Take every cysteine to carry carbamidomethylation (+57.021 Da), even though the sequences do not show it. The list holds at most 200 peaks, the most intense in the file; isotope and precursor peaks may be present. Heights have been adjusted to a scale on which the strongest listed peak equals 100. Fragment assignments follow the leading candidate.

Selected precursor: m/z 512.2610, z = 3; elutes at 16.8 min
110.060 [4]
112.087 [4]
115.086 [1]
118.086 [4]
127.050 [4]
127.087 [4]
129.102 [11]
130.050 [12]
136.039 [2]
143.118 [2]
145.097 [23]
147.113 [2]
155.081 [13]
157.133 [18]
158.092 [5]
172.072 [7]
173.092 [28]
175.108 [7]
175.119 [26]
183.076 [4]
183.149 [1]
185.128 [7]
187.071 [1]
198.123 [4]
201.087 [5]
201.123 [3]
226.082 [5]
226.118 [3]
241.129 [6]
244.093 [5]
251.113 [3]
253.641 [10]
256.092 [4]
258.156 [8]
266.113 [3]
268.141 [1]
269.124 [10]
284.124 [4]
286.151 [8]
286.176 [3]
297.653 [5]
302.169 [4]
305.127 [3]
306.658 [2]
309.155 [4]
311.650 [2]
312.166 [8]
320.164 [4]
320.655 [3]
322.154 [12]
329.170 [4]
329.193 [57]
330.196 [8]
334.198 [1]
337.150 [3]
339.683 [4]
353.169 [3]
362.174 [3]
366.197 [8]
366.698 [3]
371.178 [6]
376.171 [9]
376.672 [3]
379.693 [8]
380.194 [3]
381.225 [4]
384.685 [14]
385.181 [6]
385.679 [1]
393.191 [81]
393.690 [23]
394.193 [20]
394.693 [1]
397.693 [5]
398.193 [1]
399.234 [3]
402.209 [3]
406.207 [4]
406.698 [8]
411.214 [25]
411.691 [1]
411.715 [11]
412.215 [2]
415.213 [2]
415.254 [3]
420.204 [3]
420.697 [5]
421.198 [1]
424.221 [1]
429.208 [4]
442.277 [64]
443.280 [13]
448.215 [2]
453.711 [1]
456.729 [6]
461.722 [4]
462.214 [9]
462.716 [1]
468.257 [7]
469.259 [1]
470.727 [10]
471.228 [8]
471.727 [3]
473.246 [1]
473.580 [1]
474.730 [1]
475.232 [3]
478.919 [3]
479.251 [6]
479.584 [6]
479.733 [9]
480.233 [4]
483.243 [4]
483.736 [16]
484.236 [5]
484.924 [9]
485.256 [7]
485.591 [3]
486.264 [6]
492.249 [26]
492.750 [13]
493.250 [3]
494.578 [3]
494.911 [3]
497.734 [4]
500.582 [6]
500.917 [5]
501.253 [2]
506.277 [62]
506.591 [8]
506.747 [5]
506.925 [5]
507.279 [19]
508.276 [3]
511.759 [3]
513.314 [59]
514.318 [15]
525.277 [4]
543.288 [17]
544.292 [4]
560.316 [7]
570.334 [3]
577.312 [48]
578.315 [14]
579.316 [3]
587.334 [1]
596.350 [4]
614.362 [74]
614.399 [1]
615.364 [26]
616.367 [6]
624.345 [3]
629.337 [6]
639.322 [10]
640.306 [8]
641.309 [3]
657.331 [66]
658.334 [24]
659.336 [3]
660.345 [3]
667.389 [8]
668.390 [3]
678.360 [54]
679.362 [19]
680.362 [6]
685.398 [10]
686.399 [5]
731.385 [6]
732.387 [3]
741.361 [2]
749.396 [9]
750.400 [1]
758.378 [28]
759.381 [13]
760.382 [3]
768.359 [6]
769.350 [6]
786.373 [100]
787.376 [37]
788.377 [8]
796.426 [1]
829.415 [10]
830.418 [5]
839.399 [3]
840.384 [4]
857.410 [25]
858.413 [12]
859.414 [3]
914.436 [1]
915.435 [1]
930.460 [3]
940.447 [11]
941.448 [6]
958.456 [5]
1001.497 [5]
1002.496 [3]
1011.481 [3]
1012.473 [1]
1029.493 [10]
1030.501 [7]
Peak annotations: 112.087 (R-NH3 immonium); 145.097 (internal AT-CO); 155.081 (internal AT-H2O); 157.133 (internal AI-CO); 158.092 (y1-NH3); 172.072 (internal GN); 173.092 (internal AT); 175.119 (y1); 183.076 (internal EA-H2O); 185.128 (internal AI); 201.087 (internal EA); 201.123 (internal LS); 226.082 (internal NE-H2O); 244.093 (internal NE); 253.641 (y4(2+)); 258.156 (a2); 268.141 (b2-H2O); 269.124 (b2-NH3); 286.151 (b2); 286.176 (internal TAI); 305.127 (y2-NH3); 320.164 (b6-H2O(2+)); 320.655 (b6-NH3(2+)); 322.154 (y2); 329.170 (b6(2+)); 329.193 (y3-CH4SO); 330.196 (y3-CH4SO+i); 339.683 (y6(2+)); 366.197 (y7-H2O(2+)); 366.698 (y7-H2O(2+)+i); 381.225 (b3-H2O); 384.685 (b7-H2O(2+)); 385.181 (b7-NH3(2+)); 385.679 (b7-NH3(2+)+i); 393.191 (y3); 394.193 (y3+i); 399.234 (b3); 420.204 (b8-H2O(2+)); 420.697 (b8-NH3(2+)); 421.198 (b8-NH3(2+)+i); 429.208 (b8(2+)); 442.277 (y4-CH4SO); 443.280 (y4-CH4SO+i); 468.257 (b4-H2O); 469.259 (b4-H2O+i); 470.727 (b9-H2O(2+)); 471.228 (b9-H2O(2+)+i); 471.727 (b9-H2O(2+)+2i); 479.733 (b9(2+)); 480.233 (b9(2+)+i); 506.277 (y4); 513.314 (y5-CH4SO); 514.318 (y5-CH4SO+i); 525.277 (b5-H2O); 543.288 (b5); 544.292 (b5+i); 577.312 (y5); 578.315 (y5+i); 579.316 (y5+2i); 614.362 (y6-CH4SO); 615.364 (y6-CH4SO+i); 616.367 (y6-CH4SO+2i); 629.337 (a6); 639.322 (b6-H2O); 640.306 (b6-NH3); 641.309 (b6-NH3+i); 657.331 (b6); 658.334 (b6+i); 659.336 (b6+2i); 678.360 (y6); 679.362 (y6+i); 680.362 (y6+2i); 685.398 (y7-CH4SO); 686.399 (y7-CH4SO+i); 731.385 (y7-H2O); 732.387 (y7-H2O+i); 749.396 (y7); 750.400 (y7+i); 758.378 (a7); 759.381 (a7+i); 760.382 (a7+2i); 768.359 (b7-H2O); 769.350 (b7-NH3); 786.373 (b7); 787.376 (b7+i); 788.377 (b7+2i); 829.415 (a8); 830.418 (a8+i); 839.399 (b8-H2O); 840.384 (b8-NH3); 857.410 (b8); 858.413 (b8+i); 859.414 (b8+2i); 930.460 (a9); 940.447 (b9-H2O); 941.448 (b9-H2O+i); 958.456 (b9); 1001.497 (a10); 1002.496 (a10+i); 1011.481 (b10-H2O); 1029.493 (b10); 1030.501 (b10+i)
Sequence: ERLSGNEATAIAM[Oxidation]R (99%)
Mods: oxidation on M13
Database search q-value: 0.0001
Source protein: Pyruvate flavodoxin/ferredoxin oxidoreductase domain protein (Cthe_2392, A3DI15)
Precursor neutral mass: 1533.761 Da
Order taken from the database: E1-R2, S4-G5

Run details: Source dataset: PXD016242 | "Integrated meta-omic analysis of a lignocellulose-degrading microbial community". The sample: organism: SEM1b microbial consortium (Ruminiclostridium thermocellum, Coprothermobacter proteolyticus, Methanothermobacter thermautotrophicus and others); material: cells from culture; medium: spruce cellulose medium; time: 23 h. Cleaved with trypsin. Tandem mass spectra were obtained on Q Exactive by means of HCD fragmentation.